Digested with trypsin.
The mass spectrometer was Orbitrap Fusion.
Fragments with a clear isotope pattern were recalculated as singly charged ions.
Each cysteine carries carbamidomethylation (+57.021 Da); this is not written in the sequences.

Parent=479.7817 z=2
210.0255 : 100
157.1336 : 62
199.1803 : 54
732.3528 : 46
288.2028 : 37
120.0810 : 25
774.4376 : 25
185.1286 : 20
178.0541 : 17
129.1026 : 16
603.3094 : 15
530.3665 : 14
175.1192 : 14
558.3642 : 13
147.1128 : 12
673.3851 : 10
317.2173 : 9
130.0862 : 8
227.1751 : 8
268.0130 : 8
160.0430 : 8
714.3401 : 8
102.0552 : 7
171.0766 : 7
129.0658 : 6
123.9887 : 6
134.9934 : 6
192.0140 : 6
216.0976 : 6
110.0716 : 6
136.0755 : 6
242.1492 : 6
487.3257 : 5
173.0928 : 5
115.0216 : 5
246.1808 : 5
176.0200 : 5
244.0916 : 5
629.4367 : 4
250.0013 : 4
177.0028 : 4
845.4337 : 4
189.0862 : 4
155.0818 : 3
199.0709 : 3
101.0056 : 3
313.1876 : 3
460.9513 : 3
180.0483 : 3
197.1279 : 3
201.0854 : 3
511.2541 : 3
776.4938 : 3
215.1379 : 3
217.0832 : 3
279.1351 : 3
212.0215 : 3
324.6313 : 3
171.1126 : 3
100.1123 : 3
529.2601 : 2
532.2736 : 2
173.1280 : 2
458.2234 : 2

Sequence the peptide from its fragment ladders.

From precursor m/z 479.7817 and charge 2+, the neutral mass comes to 957.549 Da.

y series, read from the C-terminus, beginning at water plus a proton (19.018):
y1 147.1128: +128.0950 = K
y2 246.1808: +99.0680 = V
y3 317.2173: +71.0365 = A
y5 487.3257: +170.1084 = a gap that could be A + V, or G + L/I
y6 558.3642: +71.0385 = A
y7 673.3851: +115.0209 = D
y8 774.4376: +101.0525 = T
From the final y ion to the full peptide (MH+): 184.12 = a gap that could be A + L/I

With a proton (1.007) as the starting point, the b ladder from the N-terminus reads:
b2 185.1286: +184.1213 = a gap that could be A + L/I
b ion 529.2601: +344.1315 = unidentified residues

b 529.2601 plus y 487.3257 differs from the neutral mass plus two protons by 57.02 = G
b 529.2601 plus y 317.2173 differs from the neutral mass plus two protons by 113.09 = L/I

So far the sequence reads [184.1213]TDAGLAVK, with masses in place of the unread parts. Mass does not tell L from I, so L stands for either.

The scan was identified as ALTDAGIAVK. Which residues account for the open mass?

184.1213: AL, 184.121 by calculation
Peptide mass: 957.549 Da (calculated).

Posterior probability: 0.99
Labelled peaks:
ion	m/z
y1	147.1128
y2	246.1808
y3	317.2173
y5	487.3257
y6	558.3642
y7	673.3851
y8	774.4376
b2	185.1286
b6	529.2601
y1-18	129.1026
y1-17	130.0862
b6-18	511.2541
a2	157.1336
internal-AGI	242.1492
internal-DAG	244.0916
internal-AGIA	313.1876